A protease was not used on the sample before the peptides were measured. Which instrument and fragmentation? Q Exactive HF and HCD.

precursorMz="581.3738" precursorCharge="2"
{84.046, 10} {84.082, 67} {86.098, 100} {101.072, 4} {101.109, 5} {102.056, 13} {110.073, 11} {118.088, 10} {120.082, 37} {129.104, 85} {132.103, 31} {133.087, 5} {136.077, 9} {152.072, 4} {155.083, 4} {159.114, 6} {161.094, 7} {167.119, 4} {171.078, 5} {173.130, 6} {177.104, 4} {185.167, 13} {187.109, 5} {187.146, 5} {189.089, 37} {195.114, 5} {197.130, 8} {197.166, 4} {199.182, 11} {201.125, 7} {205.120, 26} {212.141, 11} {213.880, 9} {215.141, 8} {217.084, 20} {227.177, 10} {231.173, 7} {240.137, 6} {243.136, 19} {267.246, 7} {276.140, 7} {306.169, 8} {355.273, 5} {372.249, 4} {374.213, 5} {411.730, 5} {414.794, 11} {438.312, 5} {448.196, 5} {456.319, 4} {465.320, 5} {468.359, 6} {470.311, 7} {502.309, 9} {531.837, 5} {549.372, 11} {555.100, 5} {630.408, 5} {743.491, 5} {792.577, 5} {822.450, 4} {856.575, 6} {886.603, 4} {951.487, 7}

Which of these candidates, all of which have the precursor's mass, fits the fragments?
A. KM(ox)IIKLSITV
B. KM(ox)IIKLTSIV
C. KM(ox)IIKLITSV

KM(ox)IIKLITSV, labeled C. b and y ions matched: 7 for A, 8 for B and 10 for C.

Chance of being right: 0.99
Marked peaks: 118.088 (y1+), 205.120 (y2+), 306.169 (y3+), 886.603 (y8+), 276.140 (b2+), 502.309 (b4+), 630.408 (b5+), 743.491 (b6+), 372.249 (b6++), 856.575 (b7+), 187.109 (y2-H2O+), 212.141 (b2-CH4SO+), 438.312 (b4-CH4SO+), 792.577 (b7-CH4SO+), 470.311 (b8-H2O++), 101.109 (a1+), 549.372 (parent-CH4SO++), 355.273 (int(IIK)), 374.213 (int(M(ox)II)), 456.319 (int(KLIT)), 468.359 (int(IIKL)), 84.082 (imm K-NH3), 86.098 (imm L/I)